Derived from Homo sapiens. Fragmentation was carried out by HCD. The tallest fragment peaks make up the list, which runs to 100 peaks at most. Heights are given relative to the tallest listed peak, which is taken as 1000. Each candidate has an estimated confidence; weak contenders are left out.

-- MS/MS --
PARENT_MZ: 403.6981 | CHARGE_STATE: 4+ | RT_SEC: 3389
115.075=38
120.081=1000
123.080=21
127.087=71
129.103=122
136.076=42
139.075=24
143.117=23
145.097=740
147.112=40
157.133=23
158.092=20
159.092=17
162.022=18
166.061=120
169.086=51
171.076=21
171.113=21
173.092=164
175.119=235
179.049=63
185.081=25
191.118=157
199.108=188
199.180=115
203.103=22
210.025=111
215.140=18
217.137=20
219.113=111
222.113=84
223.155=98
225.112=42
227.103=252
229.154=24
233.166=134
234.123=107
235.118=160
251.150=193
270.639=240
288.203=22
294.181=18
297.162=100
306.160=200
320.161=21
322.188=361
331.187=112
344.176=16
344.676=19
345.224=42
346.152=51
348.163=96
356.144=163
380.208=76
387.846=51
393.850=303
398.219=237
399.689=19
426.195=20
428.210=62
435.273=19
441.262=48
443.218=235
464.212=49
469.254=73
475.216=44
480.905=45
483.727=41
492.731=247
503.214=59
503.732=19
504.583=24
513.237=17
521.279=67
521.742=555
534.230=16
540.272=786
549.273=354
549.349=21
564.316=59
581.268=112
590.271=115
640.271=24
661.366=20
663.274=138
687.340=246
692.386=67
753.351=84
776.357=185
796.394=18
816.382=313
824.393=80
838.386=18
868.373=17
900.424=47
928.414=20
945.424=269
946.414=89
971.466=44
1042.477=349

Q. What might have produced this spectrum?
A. {"TAFLHPEEFPHMR": 0.99}

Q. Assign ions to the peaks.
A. 120.08 (immonium F) | 540.27 (y4) | 145.10 (a2) | 521.74 (y8^2+) | 1042.48 (y8) | 816.38 (y6) | 393.85 (y9^3+) | 945.42 (y7) | 227.10 (int PE) | 687.34 (y5) | 270.64 (y4^2+) | 398.22 (int FLH) | 175.12 (y1) | 443.22 (y3) | 306.16 (y2) | 251.15 (int LH) | 199.11 (int PE-CO) | 173.09 (b2) | 356.14 (int PEE) | 235.12 (int HP) | 191.12 (int AF-CO) | 590.27 (y9^2+) | 581.27 (y9-H2O^2+) | 219.11 (int AF) | 223.16 (int LH-CO) | 348.16 (y8^3+) | 222.11 (y3^2+) | 469.25 (int AFLH) | 503.21 (int PEEF) | 464.21 (y7-H2O^2+) | 320.16 (b3) | 426.20 (y3-NH3) | 158.09 (y1-NH3) | 399.69 (y6-H2O^2+) | 796.39 (b7) | 344.18 (y5^2+)